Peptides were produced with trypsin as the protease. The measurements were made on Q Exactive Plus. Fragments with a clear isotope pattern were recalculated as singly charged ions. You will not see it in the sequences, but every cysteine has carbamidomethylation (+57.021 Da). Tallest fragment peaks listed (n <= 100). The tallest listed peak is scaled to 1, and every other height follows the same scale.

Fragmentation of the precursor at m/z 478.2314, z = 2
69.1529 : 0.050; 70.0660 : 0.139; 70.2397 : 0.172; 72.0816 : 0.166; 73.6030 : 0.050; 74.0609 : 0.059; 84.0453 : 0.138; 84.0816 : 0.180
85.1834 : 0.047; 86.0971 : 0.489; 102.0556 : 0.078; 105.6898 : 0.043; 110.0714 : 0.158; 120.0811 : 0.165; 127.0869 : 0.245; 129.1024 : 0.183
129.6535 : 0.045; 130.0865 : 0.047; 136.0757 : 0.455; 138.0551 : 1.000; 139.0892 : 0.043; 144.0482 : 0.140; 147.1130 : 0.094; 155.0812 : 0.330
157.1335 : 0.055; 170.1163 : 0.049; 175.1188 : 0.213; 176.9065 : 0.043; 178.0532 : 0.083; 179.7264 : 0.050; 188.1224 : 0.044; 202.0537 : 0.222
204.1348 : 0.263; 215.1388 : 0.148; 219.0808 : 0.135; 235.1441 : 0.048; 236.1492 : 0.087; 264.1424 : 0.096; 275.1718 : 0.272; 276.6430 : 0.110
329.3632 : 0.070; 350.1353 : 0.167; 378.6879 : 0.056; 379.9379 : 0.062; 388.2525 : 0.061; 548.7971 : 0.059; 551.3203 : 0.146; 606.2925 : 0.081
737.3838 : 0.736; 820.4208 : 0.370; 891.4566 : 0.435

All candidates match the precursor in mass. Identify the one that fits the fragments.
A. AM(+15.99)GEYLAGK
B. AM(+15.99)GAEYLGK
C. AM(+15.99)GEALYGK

AM(+15.99)GEYLAGK, labeled A. Looking at matched b and y ions, we get 7 for A, 4 for B and 5 for C.

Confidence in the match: confident
Ion assignments:
* 84.0453 = immonium E-H2O
* 84.0816 = immonium K-NH3
* 86.0971 = immonium L/I
* 102.0556 = immonium E
* 129.1024 = y1-H2O
* 130.0865 = y1-NH3
* 136.0757 = immonium Y
* 147.1130 = y1
* 155.0812 = b2-CH4SO
* 204.1348 = y2
* 219.0808 = b2
* 275.1718 = y3
* 350.1353 = internal GEY
* 388.2525 = y4
* 551.3203 = y5
* 737.3838 = y7
* 820.4208 = y8-CH4SO